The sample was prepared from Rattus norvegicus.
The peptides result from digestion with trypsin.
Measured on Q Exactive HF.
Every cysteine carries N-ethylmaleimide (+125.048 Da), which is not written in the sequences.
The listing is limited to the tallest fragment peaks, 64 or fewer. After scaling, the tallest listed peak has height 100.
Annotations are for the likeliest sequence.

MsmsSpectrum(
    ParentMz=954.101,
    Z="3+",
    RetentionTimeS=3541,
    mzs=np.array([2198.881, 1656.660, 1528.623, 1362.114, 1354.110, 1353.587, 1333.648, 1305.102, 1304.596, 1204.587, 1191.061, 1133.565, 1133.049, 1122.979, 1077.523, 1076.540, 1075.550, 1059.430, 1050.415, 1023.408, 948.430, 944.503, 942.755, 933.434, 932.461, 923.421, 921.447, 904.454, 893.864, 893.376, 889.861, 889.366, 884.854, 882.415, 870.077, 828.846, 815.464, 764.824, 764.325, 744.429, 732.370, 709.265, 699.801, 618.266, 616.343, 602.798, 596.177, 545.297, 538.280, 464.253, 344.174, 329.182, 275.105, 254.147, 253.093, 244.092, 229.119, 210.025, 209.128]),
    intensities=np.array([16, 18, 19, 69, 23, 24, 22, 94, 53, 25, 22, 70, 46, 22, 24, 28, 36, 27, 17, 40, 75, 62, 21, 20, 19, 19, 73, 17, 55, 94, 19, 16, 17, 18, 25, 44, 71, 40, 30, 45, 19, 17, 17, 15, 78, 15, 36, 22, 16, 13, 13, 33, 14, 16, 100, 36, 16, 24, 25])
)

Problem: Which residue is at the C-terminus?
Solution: It is arginine (R).

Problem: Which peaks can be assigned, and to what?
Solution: 229.12 -> internal-DL | 253.09 -> b2+ | 329.18 -> internal-EAK | 464.25 -> y8-NH3++ | 538.28 -> y9++ | 545.30 -> y4+ | 596.18 -> b4+ | 602.80 -> y10++ | 616.34 -> y5+ | 618.27 -> b9++ | 699.80 -> b10++ | 709.27 -> b5+ | 744.43 -> y6+ | 764.33 -> b11++ | 764.82 -> b11++ M+1 | 815.46 -> y7+ | 828.85 -> b12++ | 884.85 -> b13-NH3++ | 893.38 -> b13++ | 944.50 -> y8+ | 948.43 -> precursor-NH3+++ | 1023.41 -> b15++ | 1050.42 -> b16-NH3++ | 1075.55 -> y9+ | 1076.54 -> y17++ | 1122.98 -> b17++ | 1133.05 -> y18++ | 1204.59 -> y10+ | 1304.60 -> y20++ | 1305.10 -> y20++ M+1 | 1333.65 -> y11+ | 1353.59 -> y21-NH3++ | 1362.11 -> y21++ | 1656.66 -> b12+

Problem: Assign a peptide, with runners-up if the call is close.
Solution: HDCDLLREQYEEEMEAKAELQR
Conf.: secure

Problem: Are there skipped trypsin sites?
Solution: 2, C-terminal to R7 and K17.

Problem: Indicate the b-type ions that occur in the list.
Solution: b2, b4, b5, b9, b10, b11, b12, b13, b15 and b17.

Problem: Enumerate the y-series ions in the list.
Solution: y4, y5, y6, y7, y8, y9, y10, y11, y17, y18, y20 and y21.

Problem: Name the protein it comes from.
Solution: Myosin-6 (Myh6, P02563), residues 1339 to 1360; it is shared, with other genes numbering 1.